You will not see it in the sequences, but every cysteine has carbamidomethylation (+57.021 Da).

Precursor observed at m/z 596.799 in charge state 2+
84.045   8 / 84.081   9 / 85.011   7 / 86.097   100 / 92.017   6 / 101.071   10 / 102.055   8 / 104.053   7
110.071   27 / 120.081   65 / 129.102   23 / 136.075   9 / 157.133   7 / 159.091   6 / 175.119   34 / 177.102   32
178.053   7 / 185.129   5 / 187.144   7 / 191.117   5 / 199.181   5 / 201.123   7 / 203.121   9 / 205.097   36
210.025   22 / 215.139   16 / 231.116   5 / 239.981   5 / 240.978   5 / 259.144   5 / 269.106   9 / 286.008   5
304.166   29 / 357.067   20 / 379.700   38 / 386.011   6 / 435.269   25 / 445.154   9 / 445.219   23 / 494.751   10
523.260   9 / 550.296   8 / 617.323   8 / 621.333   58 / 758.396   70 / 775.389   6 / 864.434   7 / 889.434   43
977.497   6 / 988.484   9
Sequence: GFVMHADFLR (almost certain)
Elemental formula: C55H81N15O13S | Intensity explained: 71% | Bonds covered: 7 of 9 | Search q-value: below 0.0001 | Organism: Pseudomonas aeruginosa | Residues the ladder does not order: G1-F2, F8-L9
Fragment annotation:
175.119 y1
435.269 y3
550.296 y4
621.333 y5
758.396 y6
379.700 y6^2
889.434 y7
445.219 y7^2
988.484 y8
494.751 y8^2
205.097 b2
304.166 b3
177.102 a2
203.121 VM-28 internal
231.116 VM internal
269.106 MH internal
86.097 Imm-L/I
104.053 Imm-M
110.071 Imm-H
120.081 Imm-F

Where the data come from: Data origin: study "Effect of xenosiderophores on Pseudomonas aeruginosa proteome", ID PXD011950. Sample origin: Pseudomonas aeruginosa PAO1. The sample: strain: PAO1; material: cell lysate; medium: iron-starvation medium. enzyme=trypsin. The experiment used Q Exactive as its mass spectrometer.